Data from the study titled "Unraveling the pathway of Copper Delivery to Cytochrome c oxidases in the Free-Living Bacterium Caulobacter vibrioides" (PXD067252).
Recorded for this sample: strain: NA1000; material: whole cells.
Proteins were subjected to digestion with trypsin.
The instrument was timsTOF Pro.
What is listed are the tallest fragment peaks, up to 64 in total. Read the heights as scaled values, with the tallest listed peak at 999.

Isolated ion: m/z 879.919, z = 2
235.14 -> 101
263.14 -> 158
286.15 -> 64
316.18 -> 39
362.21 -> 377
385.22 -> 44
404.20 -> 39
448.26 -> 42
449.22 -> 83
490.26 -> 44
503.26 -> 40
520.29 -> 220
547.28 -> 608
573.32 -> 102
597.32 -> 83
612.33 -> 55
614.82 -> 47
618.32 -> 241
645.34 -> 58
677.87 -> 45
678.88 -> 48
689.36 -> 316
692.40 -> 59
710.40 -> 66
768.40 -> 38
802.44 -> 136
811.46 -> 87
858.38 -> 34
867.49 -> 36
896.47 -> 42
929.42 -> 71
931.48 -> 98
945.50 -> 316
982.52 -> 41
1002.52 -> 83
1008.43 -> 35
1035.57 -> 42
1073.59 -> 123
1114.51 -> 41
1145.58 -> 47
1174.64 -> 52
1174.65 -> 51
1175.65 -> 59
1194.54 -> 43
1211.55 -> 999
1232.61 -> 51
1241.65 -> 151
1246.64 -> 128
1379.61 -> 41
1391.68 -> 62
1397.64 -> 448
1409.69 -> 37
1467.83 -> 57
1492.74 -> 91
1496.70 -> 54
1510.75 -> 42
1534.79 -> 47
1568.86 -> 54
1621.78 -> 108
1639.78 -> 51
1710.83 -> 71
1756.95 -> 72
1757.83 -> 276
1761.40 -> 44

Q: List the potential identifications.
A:
  YVVWPGQAC[Carbamidomethyl]SYMIGK	99%

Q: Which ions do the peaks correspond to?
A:
- a2+, 235.14
- b2+, 263.14
- b3+, 362.21
- VVW internal, 385.22
- y4+, 448.26
- b5+, 645.34
- y7+, 858.38
- y8+, 929.42
- y11-NH3+, 1194.54
- y11+, 1211.55
- y12-H2O+, 1379.61
- y12+, 1397.64
- y13+, 1496.70

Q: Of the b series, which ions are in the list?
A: b2, b3 and b5.

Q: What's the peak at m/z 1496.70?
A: That peak, m/z 1496.70, is y13+: the last 13 residues (VWPGQACSYMIGK), charge 1+.

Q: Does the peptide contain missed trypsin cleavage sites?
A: Missed sites: 0.